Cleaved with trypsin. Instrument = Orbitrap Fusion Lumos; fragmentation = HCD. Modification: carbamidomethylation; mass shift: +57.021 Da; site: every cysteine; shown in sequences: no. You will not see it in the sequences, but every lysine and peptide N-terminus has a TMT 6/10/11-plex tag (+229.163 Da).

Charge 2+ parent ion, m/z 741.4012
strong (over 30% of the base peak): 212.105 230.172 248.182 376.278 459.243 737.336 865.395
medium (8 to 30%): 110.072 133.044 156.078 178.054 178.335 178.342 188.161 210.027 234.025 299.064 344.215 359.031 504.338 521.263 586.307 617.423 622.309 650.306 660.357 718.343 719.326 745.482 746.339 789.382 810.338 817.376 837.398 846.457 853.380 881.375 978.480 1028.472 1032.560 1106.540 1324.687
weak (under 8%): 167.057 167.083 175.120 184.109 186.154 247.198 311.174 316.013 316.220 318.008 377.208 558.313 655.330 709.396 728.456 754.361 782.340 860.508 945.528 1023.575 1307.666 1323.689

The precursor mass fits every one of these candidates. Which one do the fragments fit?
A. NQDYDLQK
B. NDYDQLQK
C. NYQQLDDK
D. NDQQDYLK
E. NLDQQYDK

B, that is, NDYDQLQK.

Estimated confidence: near certain
Peak identities: tag ion at 230.172, a1 at 316.220, b1 at 344.215, y1 at 376.278, b2 at 459.243, y2 at 504.338, y3 at 617.423, b3 at 622.309, b4-H2O at 719.326, y4-NH3 at 728.456, b4 at 737.336, y4 at 745.482, a5 at 837.398, y5 at 860.508, b5 at 865.395, b6 at 978.480, y6 at 1023.575, b7 at 1106.540